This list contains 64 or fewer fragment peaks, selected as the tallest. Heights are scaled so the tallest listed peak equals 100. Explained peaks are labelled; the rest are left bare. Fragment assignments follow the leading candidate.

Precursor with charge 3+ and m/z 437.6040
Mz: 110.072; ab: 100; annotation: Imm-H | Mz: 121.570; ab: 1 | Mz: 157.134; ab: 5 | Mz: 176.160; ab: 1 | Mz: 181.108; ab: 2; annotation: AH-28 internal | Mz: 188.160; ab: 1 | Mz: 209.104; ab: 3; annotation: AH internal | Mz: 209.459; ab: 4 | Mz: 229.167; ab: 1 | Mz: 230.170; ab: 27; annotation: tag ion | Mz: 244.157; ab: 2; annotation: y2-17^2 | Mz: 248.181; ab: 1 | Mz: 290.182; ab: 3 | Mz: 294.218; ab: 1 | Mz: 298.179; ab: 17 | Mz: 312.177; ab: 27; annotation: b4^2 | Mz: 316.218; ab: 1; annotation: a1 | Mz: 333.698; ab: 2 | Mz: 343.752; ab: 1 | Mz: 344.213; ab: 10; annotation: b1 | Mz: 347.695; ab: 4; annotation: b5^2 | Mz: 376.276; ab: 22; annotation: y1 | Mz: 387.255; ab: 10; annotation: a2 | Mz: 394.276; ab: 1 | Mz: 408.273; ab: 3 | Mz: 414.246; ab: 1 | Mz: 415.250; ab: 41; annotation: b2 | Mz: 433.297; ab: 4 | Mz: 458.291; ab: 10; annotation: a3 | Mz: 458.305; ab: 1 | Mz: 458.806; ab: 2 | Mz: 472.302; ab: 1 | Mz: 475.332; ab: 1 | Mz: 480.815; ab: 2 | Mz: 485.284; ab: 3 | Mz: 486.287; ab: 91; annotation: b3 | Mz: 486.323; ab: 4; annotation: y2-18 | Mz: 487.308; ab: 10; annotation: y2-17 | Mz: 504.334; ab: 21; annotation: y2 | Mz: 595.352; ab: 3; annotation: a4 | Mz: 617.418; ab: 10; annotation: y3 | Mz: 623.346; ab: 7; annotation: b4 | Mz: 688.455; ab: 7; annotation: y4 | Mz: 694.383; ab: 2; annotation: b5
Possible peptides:
  (tmt)-NAAHAIQK(tmt) (confidence 0.99)
Mods: a TMT 6/10/11-plex tag on the N-terminus and a TMT 6/10/11-plex tag on K8; Calculated mass: 1309.7872 Da; Bond coverage: 7 of 7; From protein: AP-3 complex subunit beta-1 (AP3B1, O00203); Observed mass: 1309.790 Da

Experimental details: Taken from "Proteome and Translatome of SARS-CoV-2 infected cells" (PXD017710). The biological material was derived from Homo sapiens. Recorded for this sample: run type: fraction series; material: cells; fraction: 5. The digest was prepared with trypsin. Peptides were fragmented with HCD and the spectra were recorded on Q Exactive HF.